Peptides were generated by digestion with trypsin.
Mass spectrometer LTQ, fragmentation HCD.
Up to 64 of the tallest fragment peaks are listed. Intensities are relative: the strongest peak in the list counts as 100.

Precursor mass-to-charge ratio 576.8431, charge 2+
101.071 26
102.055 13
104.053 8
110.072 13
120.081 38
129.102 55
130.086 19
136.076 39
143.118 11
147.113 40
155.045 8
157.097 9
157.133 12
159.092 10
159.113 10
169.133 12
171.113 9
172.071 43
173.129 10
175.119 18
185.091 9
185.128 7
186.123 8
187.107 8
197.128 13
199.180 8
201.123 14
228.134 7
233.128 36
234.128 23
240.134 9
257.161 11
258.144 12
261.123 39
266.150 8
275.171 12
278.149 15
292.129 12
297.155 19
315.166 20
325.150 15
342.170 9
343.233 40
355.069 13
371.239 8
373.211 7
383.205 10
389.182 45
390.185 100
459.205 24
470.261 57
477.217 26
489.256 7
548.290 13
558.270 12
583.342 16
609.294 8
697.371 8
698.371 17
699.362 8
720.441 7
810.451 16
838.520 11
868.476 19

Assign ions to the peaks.
147.113 y1+
343.233 y3+
371.239 y6++
838.520 y7+
186.123 b2+
315.166 b3+
697.371 b6+
810.451 b7+
129.102 y1-H2O+
130.086 y1-NH3+
297.155 b3-H2O+
102.055 imm. E
159.092 imm. W

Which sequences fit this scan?
1) KGEPVWIPVK, probability 99%